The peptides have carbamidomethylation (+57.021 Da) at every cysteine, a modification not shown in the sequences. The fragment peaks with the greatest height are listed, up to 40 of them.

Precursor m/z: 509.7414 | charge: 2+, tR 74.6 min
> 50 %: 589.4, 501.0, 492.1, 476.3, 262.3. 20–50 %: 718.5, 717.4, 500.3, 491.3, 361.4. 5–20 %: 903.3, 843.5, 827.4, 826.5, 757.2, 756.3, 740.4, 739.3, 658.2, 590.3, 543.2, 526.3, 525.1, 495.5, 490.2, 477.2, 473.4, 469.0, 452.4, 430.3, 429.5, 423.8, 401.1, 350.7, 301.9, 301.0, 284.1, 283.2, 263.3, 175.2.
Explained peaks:
y1 175.2
y2 262.3
y3 361.4
y4 476.3
y5 589.4
y6 717.4
y7++ 423.8
y8++ 452.4
b4 430.3
b5 543.2
b6 658.2
b7 757.2
b3-H2O 284.1
b5-NH3 526.3
b7-H2O 739.3
b7-NH3 740.4
b8-H2O 826.5
prec-H2O++ 501.0
y4 isotope 477.2
y5 isotope 590.3
y6 isotope 718.5
Best candidate: N(+0.98)GEQLDVSR [0.85]; NGEQ(+0.98)LDVSR [0.10]
Matched intensity: 67%; Bond coverage: 8 of 8; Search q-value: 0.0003; Order taken from the database: none

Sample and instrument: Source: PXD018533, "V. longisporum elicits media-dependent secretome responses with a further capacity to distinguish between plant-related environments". Sample: Verticillium longisporum. The sample was digested using trypsin. MS2 spectra: CID, acquired on LTQ Orbitrap Velos. The fragment scans are low resolution (about ±0.5 m/z).